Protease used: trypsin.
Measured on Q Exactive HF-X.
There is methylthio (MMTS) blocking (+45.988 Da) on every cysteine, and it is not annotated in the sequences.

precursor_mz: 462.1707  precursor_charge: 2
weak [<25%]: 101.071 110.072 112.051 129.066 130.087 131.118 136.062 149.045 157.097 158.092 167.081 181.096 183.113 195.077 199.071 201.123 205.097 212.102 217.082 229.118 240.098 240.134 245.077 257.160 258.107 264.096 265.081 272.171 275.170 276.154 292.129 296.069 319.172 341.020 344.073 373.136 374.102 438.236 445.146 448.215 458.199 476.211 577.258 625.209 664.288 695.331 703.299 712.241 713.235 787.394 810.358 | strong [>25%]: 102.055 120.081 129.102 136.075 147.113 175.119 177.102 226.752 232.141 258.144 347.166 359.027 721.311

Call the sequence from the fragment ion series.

The neutral mass of the precursor (m/z 462.1707, 2+) is 922.327 Da.

Beginning at water plus a proton (19.018), read the y ions from the C-terminus:
y1 175.119: +156.101 = R
y2 232.141: +57.022 = G
y3 347.166: +115.025 = D
y4 476.211: +129.045 = E
y5 625.209: +148.998 = C(+45.99)
y6 712.241: +87.032 = S
Step from the last y ion to MH+: 211.09 = a gap that fits N + P (order open)

What the steps support is {211.09}SCEDGR; they leave the rest open.

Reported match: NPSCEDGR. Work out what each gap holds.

Gap 211.09 -> NP (211.096)
Calculated mass 922.327 Da; observed 922.327 Da.

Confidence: secure, 99%
Peak identities:
- Imm-E, 102.055
- y1-NH3, 158.092
- y1, 175.119
- b2-NH3, 195.077
- b2, 212.102
- y2, 232.141
- y3, 347.166
- y4-H2O, 458.199
- y4, 476.211
- y5, 625.209
- y6, 712.241